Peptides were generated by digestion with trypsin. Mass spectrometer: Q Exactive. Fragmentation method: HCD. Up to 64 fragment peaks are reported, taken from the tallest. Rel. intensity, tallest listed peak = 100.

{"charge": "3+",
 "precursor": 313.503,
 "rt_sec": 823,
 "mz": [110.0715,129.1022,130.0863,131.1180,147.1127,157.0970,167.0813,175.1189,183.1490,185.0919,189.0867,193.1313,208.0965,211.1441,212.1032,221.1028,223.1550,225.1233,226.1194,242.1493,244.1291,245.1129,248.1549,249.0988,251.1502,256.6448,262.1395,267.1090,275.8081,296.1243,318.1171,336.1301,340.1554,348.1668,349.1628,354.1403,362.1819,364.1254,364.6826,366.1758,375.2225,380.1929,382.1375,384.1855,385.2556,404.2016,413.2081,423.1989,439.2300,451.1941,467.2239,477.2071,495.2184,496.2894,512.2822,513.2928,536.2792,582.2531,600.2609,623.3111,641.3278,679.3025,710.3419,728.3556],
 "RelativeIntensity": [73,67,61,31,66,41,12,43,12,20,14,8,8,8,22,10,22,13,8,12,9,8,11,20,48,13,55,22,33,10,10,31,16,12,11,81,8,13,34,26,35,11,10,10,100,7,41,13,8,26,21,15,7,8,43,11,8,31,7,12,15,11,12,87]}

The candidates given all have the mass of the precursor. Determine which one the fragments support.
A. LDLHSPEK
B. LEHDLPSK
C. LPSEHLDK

LPSEHLDK (C).

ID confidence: confident, 99%
Peaks accounted for: 728.3556 -> y6; 354.1403 -> int. SEH; 110.0715 -> Imm-H; 129.1022 -> y1-H2O; 147.1127 -> y1; 130.0863 -> y1-NH3; 262.1395 -> y2; 512.2822 -> y4; 413.2081 -> y7++; 375.2225 -> y3; 364.6826 -> y6++; 275.8081 -> y7+++; 336.1301 -> int. SEH-H2O; 451.1941 -> int. PSEH; 366.1758 -> int. HLD; 467.2239 -> int. SEHL; 641.3278 -> y5; 256.6448 -> y4++; 710.3419 -> y6-H2O; 623.3111 -> y5-H2O; 183.1490 -> a2; 380.1929 -> int. EHL; 679.3025 -> int. PSEHLD; 244.1291 -> y2-H2O; 193.1313 -> b2-H2O; 362.1819 -> int. EHL-H2O; 211.1441 -> b2; 245.1129 -> y2-NH3; 495.2184 -> int. EHLD; 404.2016 -> y7-H2O++